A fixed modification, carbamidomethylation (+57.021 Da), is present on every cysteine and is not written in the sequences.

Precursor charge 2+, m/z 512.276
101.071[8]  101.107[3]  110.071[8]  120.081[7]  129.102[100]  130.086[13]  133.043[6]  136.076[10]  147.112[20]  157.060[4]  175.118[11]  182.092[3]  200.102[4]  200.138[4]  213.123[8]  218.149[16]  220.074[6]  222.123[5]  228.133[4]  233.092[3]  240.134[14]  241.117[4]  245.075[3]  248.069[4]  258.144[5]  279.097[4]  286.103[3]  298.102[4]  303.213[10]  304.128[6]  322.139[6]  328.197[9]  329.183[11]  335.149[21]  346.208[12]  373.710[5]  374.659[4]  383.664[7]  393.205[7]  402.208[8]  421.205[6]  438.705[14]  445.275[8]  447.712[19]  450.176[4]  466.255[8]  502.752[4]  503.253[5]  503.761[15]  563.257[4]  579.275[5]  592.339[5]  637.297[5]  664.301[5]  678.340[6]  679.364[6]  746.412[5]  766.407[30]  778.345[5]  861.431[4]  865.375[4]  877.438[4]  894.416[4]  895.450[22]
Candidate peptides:
#1 KESSFVQAK (prob. 0.99)
PTMs: none
Monoisotopic mass: 1022.5397 Da
Share of listed intensity explained: 58%
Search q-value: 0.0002
Protein match: Complement component C8 beta chain (c8b, A0A1S3R506)
Location: 939-947
Organism: Salmo salar
Precursor neutral mass: 1022.537 Da
Peak labels:
101.071[8][Imm-Q]  101.107[3][a1+]  110.071[8][n/a]  120.081[7][Imm-F]  129.102[100][y1-H2O+]  130.086[13][y1-NH3+]  133.043[6][n/a]  136.076[10][n/a]  147.112[20][y1+]  157.060[4][n/a]  175.118[11][n/a]  182.092[3][n/a]  200.102[4][n/a]  200.138[4][y2-H2O+]  213.123[8][n/a]  218.149[16][y2+]  220.074[6][n/a]  222.123[5][n/a]  228.133[4][n/a]  233.092[3][n/a]  240.134[14][b2-H2O+]  241.117[4][b2-NH3+]  245.075[3][n/a]  248.069[4][n/a]  258.144[5][b2+]  279.097[4][n/a]  286.103[3][n/a]  298.102[4][n/a]  303.213[10][n/a]  304.128[6][internal SSF-H2O]  322.139[6][internal SSF]  328.197[9][y3-H2O+]  329.183[11][y3-NH3+]  335.149[21][n/a]  346.208[12][y3+]  373.710[5][n/a]  374.659[4][n/a]  383.664[7][n/a]  393.205[7][n/a]  402.208[8][n/a]  421.205[6][internal SSFV]  438.705[14][n/a]  445.275[8][y4+]  447.712[19][n/a]  450.176[4][n/a]  466.255[8][n/a]  502.752[4][n/a]  503.253[5][n/a]  503.761[15][p-NH3++]  563.257[4][n/a]  579.275[5][b5+]  592.339[5][y5+]  637.297[5][n/a]  664.301[5][n/a]  678.340[6][b6+]  679.364[6][n/a]  746.412[5][n/a]  766.407[30][y7+]  778.345[5][n/a]  861.431[4][n/a]  865.375[4][n/a]  877.438[4][b8+]  894.416[4][n/a]  895.450[22][y8+]
Probably mixed in: CSNTLDCR [z=2] - y1+ 175.118, b2+ 248.069, y2+ 335.149, y3+ 450.176, y4+ 563.257, y5+ 664.301, y6+ 778.345, y7+ 865.375

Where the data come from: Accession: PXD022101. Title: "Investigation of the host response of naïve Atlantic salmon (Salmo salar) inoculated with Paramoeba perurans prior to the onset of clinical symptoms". Origin (species): Salmo salar. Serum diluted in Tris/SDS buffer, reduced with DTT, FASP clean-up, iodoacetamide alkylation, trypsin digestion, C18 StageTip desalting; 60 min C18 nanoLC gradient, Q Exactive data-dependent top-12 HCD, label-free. The sample: material: blood serum. Protease for the digest: trypsin. Instrument used: Q Exactive. Fragmentation used: HCD.